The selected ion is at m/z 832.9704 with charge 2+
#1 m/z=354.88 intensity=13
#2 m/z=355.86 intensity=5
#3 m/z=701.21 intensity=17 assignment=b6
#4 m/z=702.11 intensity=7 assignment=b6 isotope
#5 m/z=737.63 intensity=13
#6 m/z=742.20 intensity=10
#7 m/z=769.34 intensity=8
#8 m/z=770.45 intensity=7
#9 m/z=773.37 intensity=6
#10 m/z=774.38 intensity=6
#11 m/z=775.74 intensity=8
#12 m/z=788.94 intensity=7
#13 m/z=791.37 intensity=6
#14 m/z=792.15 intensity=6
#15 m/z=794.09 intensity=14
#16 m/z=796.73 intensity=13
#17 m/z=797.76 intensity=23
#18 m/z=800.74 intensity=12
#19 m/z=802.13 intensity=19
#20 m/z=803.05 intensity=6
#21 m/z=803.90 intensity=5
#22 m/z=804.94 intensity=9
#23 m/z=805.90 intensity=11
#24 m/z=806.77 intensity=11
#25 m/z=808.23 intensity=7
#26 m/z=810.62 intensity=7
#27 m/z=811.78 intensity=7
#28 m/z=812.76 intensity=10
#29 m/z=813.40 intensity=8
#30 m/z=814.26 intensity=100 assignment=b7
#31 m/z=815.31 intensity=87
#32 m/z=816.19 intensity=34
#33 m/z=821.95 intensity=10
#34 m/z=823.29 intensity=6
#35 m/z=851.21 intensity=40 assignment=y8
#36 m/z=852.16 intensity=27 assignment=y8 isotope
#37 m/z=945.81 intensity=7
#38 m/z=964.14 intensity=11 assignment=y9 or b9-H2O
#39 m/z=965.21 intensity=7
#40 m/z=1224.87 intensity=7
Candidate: VLPMFLLPALSSLTY 0.45

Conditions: Peptides were generated by digestion with trypsin. Frag. method: CID. MS2 resolution: low (0.5 m/z tolerance).